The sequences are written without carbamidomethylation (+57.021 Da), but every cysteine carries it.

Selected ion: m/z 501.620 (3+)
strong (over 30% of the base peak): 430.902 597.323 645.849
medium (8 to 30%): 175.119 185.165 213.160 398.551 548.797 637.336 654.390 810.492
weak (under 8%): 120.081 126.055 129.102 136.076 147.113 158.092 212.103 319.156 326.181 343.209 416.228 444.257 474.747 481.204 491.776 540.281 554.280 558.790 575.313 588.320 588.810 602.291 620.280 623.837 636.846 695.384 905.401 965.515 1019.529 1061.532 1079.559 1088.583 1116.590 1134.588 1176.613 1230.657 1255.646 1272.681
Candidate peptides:
1. IVPPNGDRPLTPAR (secure, 99%)
Molecular formula: C66H111N21O19
Monoisotopic mass: 1501.8365 Da
Bonds covered: 10 of 13
Protein: P-loop containing nucleoside triphosphate hydrolase protein (SMACR_08099, A0A8S8ZKT5)
Protein positions: 102-115
Species: Sordaria macrospora
Observed mass: 1501.838 Da
Order taken from the database: G6-D7, P9-L10, P12-A13
Assigned peaks: 175.119 = y1 | 343.209 = y3 | 444.257 = y4 | 654.390 = y6 | 810.492 = y7 | 491.776 = y9^2 | 548.797 = y10^2 | 597.323 = y11^2 | 398.551 = y11^3 | 645.849 = y12^2 | 430.902 = y12^3 | 695.384 = y13^2 | 213.160 = b2 | 158.092 = y1-NH3 | 326.181 = y3-NH3 | 965.515 = y9-NH3 | 1079.559 = y10-NH3 | 540.281 = y10-NH3^2 | 1176.613 = y11-NH3 | 588.320 = y11-H2O^2 | 588.810 = y11-NH3^2 | 1272.681 = y12-H2O | 636.846 = y12-H2O^2 | 637.336 = y12-NH3^2 | 416.228 = b8-H2O^2 | 185.165 = a2 | 212.103 = internal PN | 481.204 = internal PPNGD

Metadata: Sample origin: Sordaria macrospora. Sample conditions: strain: R19027 (wild type); genotype: wild type; genome: PRJNA391581; material: mycelium; time: 7 days; medium: BMM liquid medium; method: trypsin digestion, pH 8. Peptides were generated by digestion with trypsin.